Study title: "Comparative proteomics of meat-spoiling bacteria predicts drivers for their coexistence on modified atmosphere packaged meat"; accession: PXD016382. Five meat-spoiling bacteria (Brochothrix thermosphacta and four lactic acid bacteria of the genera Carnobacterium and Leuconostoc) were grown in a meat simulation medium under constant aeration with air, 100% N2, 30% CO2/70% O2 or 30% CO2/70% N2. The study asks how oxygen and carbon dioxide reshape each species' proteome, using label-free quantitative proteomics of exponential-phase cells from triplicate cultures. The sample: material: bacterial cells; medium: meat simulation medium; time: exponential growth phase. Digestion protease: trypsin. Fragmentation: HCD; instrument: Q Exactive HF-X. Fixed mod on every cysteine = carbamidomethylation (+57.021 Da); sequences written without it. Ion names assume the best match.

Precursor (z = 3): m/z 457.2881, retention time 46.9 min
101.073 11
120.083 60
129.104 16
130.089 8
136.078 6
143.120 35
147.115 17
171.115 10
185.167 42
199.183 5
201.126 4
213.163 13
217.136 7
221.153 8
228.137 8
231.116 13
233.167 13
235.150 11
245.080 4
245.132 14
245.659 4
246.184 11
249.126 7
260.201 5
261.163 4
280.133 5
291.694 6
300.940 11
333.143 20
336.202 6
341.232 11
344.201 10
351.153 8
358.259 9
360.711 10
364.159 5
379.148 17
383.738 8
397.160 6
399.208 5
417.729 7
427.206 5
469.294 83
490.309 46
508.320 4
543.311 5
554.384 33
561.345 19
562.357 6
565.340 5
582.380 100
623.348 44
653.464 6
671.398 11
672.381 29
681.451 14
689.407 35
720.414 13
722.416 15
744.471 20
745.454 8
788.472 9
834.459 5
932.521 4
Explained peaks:
101.073  immonium Q
120.083  immonium F
129.104  y(1)-H2O
130.089  y(1)-NH3
147.115  y(1)
185.167  internal LV-CO
213.163  internal LV
217.136  internal PF-CO
228.137  internal VQ
235.150  b(4)++
245.132  internal PF
245.659  y(4)++
246.184  y(2)
291.694  b(5)++
341.232  b(3)
344.201  internal PFV
469.294  b(4)
490.309  y(4)
554.384  a(5)
561.345  y(5)
582.380  b(5)
672.381  y(6)-NH3
681.451  b(6)
689.407  y(6)
788.472  y(7)
ID: RLAQLVQAPFVK - very high
Modifications: none
Error: +13.4 ppm
Share of listed intensity explained: 62%
Backbone bonds with an ion: 8 of 11
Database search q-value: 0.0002
Taxon: Carnobacterium maltaromaticum
Neutral mass: 1368.842 Da
Order taken from the database: R1-A3, P9-F10